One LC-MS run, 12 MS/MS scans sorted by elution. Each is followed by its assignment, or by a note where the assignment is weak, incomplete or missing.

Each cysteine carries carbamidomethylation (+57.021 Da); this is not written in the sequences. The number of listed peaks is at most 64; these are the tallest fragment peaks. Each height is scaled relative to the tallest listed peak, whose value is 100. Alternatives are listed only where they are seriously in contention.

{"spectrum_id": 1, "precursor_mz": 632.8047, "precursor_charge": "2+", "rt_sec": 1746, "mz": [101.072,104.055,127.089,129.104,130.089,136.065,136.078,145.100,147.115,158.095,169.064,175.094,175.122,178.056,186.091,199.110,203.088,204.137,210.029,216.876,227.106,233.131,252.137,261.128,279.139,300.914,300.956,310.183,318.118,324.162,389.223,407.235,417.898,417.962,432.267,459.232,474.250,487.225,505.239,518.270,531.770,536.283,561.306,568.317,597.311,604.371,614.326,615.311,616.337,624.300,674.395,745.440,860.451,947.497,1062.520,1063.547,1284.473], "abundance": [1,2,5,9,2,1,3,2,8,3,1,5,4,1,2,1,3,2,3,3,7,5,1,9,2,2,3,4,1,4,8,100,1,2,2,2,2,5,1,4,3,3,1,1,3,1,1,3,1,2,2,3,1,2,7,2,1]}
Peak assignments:
  175.122 y1
  432.267 y3
  561.306 y4
  674.395 y5
  745.440 y6
  860.451 y7
  947.497 y8
  474.250 y8++
  1062.520 y9
  531.770 y9++
  203.088 b2
  318.118 b3
  158.095 y1-NH3
  175.094 a2
  624.300 precursor-NH3++
  104.055 M immonium
First choice: AMDSN(+0.98)AIEKER
Confidence in the match: 0.90
Other possibilities: none found
Modified residues: deamidation on N5; Elemental formula: C50H85N15O21S; Monoisotopic mass: 1263.5765 Da; Precursor mass error: +14.5 ppm; Protein: Large ribosomal subunit assembly factor BipA (typA, A0A1D2L7H3); Residues: 44-54; Species: Brochothrix thermosphacta

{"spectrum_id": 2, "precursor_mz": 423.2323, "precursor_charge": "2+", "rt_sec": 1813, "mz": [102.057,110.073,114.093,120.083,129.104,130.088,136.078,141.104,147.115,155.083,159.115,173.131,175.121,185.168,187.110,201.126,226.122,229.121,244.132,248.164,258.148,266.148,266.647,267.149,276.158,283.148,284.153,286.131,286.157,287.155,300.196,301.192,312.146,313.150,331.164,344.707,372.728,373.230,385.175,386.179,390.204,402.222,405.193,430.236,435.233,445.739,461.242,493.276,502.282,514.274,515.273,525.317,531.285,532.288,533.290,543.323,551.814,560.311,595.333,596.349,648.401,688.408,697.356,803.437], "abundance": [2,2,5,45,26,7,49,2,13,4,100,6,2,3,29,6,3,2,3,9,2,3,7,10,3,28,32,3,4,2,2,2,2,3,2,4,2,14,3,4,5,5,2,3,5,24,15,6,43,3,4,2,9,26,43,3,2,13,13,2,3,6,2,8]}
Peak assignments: nothing assigned
First choice: no peptide assigned

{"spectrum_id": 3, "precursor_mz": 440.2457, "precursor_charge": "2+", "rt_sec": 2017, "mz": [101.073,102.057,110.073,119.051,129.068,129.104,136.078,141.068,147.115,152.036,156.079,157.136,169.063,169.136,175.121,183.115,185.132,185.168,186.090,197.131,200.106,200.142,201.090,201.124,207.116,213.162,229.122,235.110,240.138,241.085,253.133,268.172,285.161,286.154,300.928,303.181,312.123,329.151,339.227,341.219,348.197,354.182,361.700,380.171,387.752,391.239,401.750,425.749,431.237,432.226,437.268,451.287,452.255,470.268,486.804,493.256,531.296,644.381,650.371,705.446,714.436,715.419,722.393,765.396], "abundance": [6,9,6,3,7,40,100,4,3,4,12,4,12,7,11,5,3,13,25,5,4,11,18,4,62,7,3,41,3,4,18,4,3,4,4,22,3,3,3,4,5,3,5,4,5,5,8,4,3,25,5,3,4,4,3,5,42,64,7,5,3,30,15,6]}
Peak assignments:
  175.121 y1
  303.181 y2
  432.226 y3
  531.296 y4
  644.381 y5
  715.419 y6
  235.110 b2
  348.197 b3
  286.154 y2-NH3
  207.116 a2
  431.237 precursor-NH3++
  157.136 internal AL-CO
  185.132 internal AL
  185.168 internal LV-CO
  201.124 internal VE-CO
  213.162 internal LV
  229.122 internal VE
  470.268 internal LVEQ
  101.073 Q immonium
  102.057 E immonium
  136.078 Y immonium
First choice: YALVEQR picked at isotope +1
Confidence in the match: 0.99
Other possibilities: none found
Modified residues: none; Elemental formula: C39H63N11O12; Monoisotopic mass: 877.4658 Da; Protein: Valine--tRNA ligase (valS, A0A291C1F8); Residues: 866-872; Species: Brochothrix thermosphacta

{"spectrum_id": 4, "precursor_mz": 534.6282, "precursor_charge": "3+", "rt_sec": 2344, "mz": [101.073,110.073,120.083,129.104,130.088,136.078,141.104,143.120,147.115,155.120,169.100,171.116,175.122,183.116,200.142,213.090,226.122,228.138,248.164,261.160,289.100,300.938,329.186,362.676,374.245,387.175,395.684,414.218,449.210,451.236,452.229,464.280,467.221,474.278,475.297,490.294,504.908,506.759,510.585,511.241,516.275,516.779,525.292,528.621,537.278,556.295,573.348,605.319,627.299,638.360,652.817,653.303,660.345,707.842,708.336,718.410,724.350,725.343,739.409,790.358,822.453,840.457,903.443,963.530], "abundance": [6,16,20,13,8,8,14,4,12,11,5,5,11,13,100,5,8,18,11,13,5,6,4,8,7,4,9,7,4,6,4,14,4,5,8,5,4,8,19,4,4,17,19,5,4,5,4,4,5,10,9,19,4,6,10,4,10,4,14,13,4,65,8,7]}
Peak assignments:
  147.115 y1
  248.164 y2
  490.294 y4
  464.280 b4
  414.218 b7++
  506.759 b9++
  556.295 b10++
  129.104 y1-H2O
  130.088 y1-NH3
  528.621 precursor-NH3+++
  110.073 H immonium
  120.083 F immonium
First choice: RLGHFTDANVLETK picked at isotope +1
Confidence in the match: 0.90
Other possibilities: none found
Modified residues: none; Elemental formula: C70H113N21O22; Monoisotopic mass: 1599.8369 Da

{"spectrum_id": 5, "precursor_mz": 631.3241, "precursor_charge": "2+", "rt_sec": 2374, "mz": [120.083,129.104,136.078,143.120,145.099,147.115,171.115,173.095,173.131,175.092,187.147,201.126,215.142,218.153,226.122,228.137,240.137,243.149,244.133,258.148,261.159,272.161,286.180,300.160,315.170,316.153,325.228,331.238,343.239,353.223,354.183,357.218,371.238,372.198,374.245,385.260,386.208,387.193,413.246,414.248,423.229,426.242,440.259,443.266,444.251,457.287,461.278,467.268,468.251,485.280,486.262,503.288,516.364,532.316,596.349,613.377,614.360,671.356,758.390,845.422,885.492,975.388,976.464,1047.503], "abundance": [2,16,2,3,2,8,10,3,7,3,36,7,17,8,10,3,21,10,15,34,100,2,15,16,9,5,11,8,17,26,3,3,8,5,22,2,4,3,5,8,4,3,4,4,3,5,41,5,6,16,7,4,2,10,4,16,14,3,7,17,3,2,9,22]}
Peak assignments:
  671.356 y6
  758.390 y7
  845.422 y8
  976.464 y9
  1047.503 y10
  215.142 b2
  286.180 b3
  187.147 a2
First choice: TIAMSSTD(-18.01)GLQR
Confidence in the match: 0.20
Other possibilities: TIAMSST(-18.01)DGLQR, probability 0.15
Positional isomers that this scan does not fully resolve.

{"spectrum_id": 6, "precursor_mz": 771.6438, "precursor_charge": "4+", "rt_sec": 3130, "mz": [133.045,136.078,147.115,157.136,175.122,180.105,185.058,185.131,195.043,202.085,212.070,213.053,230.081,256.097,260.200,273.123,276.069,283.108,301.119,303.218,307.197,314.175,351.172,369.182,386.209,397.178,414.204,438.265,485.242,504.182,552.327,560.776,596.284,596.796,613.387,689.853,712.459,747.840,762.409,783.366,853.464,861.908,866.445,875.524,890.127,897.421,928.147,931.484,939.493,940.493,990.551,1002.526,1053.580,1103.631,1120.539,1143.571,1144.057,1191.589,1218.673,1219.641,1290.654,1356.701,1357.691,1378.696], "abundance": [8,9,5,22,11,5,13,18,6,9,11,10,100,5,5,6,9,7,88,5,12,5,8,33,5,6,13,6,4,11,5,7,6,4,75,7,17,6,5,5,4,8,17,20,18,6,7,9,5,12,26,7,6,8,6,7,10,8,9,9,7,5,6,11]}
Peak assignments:
  175.122 y1
  303.218 y2
  613.387 y5
  307.197 y5++
  712.459 y6
  875.524 y7
  438.265 y7++
  990.551 y8
  1103.631 y9
  552.327 y9++
  1218.673 y10
  1378.696 y11
  689.853 y11++
  1143.571 y19++
  866.445 y22+++
  890.127 y23+++
  230.081 b2
  301.119 b3
  414.204 b4
  485.242 b5
  1191.589 y20-NH3++
  1290.654 y22-NH3++
  212.070 b2-H2O
  213.053 b2-NH3
  283.108 b3-H2O
  397.178 b4-NH3
  202.085 a2
  273.123 a3
  386.209 a4
  157.136 internal AI-CO
  185.131 internal AI
  276.069 internal CD
  504.182 internal DEVC
  133.045 C(cam) immonium
  136.078 Y immonium
First choice: DNAIAPTIHLNEADEVCDLDYVPNVKR picked at isotope +2
Confidence in the match: 0.80
Other possibilities: DNAIAPTIHLN(+0.98)EADEVCDLDYVPNVKR picked at isotope +1, probability 0.10
The 1 Da shift has two readings: isotope or deamidation.
Protein: 3-oxoacyl-[acyl-carrier-protein] synthase 2 (fabF, A0A1D2KUI8); Residues: 358-384; Species: Brochothrix thermosphacta

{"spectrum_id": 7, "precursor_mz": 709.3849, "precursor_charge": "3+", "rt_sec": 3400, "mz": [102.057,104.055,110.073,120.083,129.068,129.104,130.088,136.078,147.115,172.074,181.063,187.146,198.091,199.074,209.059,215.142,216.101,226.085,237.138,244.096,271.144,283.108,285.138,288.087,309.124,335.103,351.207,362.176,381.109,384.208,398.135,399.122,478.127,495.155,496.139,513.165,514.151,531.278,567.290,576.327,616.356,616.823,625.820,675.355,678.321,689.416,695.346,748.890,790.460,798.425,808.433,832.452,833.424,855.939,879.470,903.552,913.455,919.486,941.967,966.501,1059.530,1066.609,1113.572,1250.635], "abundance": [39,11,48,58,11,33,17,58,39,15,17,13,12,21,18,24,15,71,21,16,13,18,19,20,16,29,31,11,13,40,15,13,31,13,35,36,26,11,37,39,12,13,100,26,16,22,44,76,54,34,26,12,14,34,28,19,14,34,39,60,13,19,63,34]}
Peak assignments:
  147.115 y1
  576.327 y5
  689.416 y6
  790.460 y7
  903.552 y8
  1066.609 y9
  1059.530 b9
  129.104 y1-H2O
  130.088 y1-NH3
  913.455 b8-NH3
  102.057 E immonium
  104.055 M immonium
  136.078 Y immonium
First choice: MEKVNINTEYITLGQMLK picked at isotope +1
Confidence in the match: 0.60
Other possibilities: none found

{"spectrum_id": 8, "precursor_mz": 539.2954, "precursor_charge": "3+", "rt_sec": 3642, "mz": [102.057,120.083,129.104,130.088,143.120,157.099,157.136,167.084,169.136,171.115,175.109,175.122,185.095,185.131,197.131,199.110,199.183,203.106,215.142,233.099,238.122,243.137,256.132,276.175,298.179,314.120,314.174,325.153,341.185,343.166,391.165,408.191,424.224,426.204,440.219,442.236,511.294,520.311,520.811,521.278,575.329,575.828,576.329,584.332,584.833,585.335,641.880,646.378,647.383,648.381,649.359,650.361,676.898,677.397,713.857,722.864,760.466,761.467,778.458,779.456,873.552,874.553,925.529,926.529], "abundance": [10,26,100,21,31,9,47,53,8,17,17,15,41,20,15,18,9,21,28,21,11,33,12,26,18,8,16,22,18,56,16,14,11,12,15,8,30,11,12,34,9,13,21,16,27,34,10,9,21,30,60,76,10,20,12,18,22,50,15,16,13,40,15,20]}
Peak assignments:
  650.361 b6
  130.088 y1-NH3
  391.165 b4-H2O
  120.083 F immonium
First choice: ASSYKIFEDSLNLK picked at isotope +1
Confidence in the match: 0.35
Other possibilities: none found

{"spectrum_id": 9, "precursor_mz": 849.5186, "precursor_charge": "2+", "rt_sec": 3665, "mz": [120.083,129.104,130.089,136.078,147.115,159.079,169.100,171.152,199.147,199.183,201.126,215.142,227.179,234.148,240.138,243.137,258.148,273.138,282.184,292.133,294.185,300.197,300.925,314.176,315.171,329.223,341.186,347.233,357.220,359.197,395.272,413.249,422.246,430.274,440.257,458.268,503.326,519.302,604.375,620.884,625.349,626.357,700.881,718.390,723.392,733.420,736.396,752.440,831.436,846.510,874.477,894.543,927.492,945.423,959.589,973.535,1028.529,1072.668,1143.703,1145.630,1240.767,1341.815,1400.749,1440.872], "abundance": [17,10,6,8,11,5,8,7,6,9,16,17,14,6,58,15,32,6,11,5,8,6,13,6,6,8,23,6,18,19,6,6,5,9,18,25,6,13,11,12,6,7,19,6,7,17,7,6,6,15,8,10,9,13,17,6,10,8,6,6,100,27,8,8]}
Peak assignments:
  147.115 y1
  234.148 y2
  347.233 y3
  503.326 y5
  604.375 y6
  733.420 y7
  846.510 y8
  959.589 y9
  1072.668 y10
  1143.703 y11
  1240.767 y12
  620.884 y12++
  1341.815 y13
  1440.872 y14
  159.079 b2
  258.148 b3
  357.220 b4
  458.268 b5
  626.357 b7
  129.104 y1-H2O
  130.089 y1-NH3
  329.223 y3-H2O
  240.138 b3-H2O
  440.257 b5-H2O
  430.274 a5
  169.100 internal PA
  171.152 internal VV-CO
  199.147 internal VV
  199.183 internal LL-CO
  201.126 internal TV
  215.142 internal IE-CO
  227.179 internal LL
  243.137 internal IE
  282.184 internal PAL
  300.197 internal TVV
  395.272 internal PALL
First choice: GTVVTPALLIETGVISK
Confidence in the match: 0.99
Other possibilities: none found
Modified residues: none; Elemental formula: C77H136N18O24; Monoisotopic mass: 1696.9975 Da; Precursor mass error: +14.8 ppm; Protein: Large ribosomal subunit protein uL15 (rplO, A0A1D2LJQ8); Residues: 88-104; Species: Brochothrix thermosphacta

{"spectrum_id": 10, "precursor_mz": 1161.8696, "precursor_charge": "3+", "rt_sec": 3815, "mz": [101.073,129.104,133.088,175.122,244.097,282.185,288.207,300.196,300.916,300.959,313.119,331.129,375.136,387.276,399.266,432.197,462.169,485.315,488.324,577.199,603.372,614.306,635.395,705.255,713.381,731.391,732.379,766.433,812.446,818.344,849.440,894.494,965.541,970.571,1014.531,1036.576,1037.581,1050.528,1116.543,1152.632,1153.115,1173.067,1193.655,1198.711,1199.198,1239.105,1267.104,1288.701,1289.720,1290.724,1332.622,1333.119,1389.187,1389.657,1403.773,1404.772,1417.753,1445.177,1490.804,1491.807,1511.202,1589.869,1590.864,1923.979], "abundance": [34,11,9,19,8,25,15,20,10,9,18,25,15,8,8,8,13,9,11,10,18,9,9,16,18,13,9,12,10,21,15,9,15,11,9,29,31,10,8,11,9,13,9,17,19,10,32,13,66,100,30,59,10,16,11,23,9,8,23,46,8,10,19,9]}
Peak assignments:
  175.122 y1
  603.372 y5
  849.440 y7
  1288.701 y11
  1417.753 y12
  1050.528 y18++
  1173.067 y20++
  1267.104 y22++
  1332.622 y23++
  331.129 b3
  462.169 b4
  577.199 b5
  705.255 b6
  818.344 b7
  313.119 b3-H2O
  244.097 internal GAD
  375.136 internal QMD
  101.073 Q immonium
  1333.119 y23++ isotope
First choice: DSQMDQIMGMNMGADYYIEKPVDMDILMAR picked at isotope +2
Confidence in the match: 0.85
Other possibilities: none found
Modified residues: none; Elemental formula: C146H233N37O49S6; Monoisotopic mass: 3480.5202 Da

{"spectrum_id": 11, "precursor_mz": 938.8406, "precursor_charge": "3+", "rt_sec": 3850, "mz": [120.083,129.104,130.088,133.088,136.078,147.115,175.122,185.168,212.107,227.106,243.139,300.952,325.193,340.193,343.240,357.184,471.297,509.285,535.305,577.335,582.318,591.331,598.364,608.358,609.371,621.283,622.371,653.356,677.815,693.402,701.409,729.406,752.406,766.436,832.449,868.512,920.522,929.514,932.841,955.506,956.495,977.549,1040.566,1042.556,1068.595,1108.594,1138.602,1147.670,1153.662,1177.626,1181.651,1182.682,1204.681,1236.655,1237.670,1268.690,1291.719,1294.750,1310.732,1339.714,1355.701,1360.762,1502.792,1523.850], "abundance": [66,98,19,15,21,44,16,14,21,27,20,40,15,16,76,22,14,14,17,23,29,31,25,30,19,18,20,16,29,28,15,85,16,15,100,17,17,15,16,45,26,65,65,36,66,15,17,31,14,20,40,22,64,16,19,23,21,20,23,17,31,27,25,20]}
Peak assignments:
  147.115 y1
  343.240 y3
  471.297 y4
  608.358 y5
  868.512 y7
  1040.566 y9
  1153.662 y10
  577.335 y10++
  1268.690 y11
  1355.701 y12
  1502.792 y13
  929.514 y16++
  1042.556 y18++
  243.139 b4++
  598.364 b5
  729.406 b6
  955.506 b8
  1068.595 b9
  1181.651 b10
  591.331 b10++
  1310.732 b11
  129.104 y1-H2O
  130.088 y1-NH3
  701.409 a6
  325.193 internal QPV
  340.193 internal PEI
  357.184 internal INE
  582.318 internal PEIIE
  120.083 F immonium
First choice: KINELMPEIIEFSDLGDFIHQPVK picked at isotope +2
Confidence in the match: 0.99
Other possibilities: none found
Modified residues: none; Elemental formula: C129H202N30O38S; Monoisotopic mass: 2811.4517 Da

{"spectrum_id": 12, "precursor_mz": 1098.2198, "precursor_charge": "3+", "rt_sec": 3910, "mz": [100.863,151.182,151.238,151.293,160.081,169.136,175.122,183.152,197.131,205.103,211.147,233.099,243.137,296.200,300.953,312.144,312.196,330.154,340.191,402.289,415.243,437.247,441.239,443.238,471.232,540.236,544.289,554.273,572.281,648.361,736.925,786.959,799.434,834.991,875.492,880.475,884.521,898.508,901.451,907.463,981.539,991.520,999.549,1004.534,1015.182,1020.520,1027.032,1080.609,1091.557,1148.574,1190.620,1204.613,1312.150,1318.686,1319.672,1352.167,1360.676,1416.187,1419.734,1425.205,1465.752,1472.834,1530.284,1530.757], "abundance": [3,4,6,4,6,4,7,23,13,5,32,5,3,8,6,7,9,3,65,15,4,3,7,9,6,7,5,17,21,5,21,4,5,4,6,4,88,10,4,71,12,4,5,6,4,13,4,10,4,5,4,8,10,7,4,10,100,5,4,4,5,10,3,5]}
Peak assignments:
  175.122 y1
  402.289 y3
  648.361 y5
  875.492 y7
  1004.534 y8
  1190.620 y10
  1318.686 y11
  1419.734 y12
  991.520 y17++
  1027.032 y18++
  1148.574 y20++
  1312.150 y23++
  1360.676 y24++
  1425.205 y25++
  1530.284 y27++
  1020.520 y27+++
  233.099 b2
  330.154 b3
  443.238 b4
  572.281 b5
  1204.613 y21-NH3++
  1352.167 y24-NH3++
  1416.187 y25-H2O++
  312.144 b3-H2O
  554.273 b5-H2O
  205.103 a2
  415.243 a4
  544.289 a5
  312.196 internal TPL
  340.191 internal PLE
  437.247 internal PLEP
  441.239 internal TPLE
  540.236 internal PPTED
First choice: MTPLEPPTEDQAFSSQLTQSVEQVMDKVR picked at isotope +1
Confidence in the match: 0.99
Other possibilities: none found
Modified residues: none; Elemental formula: C140H227N37O50S2; Monoisotopic mass: 3290.5799 Da; Protein: DEAD-box ATP-dependent RNA helicase CshA (cshA, A0A2X0QDV6); Residues: 363-391; Species: Brochothrix thermosphacta

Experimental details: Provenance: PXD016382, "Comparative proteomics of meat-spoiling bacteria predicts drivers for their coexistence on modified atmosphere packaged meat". Conditions of this sample: material: bacterial cells; medium: meat simulation medium; time: exponential growth phase. Proteolysis: trypsin. Fragmentation by HCD; spectra measured on Q Exactive HF-X.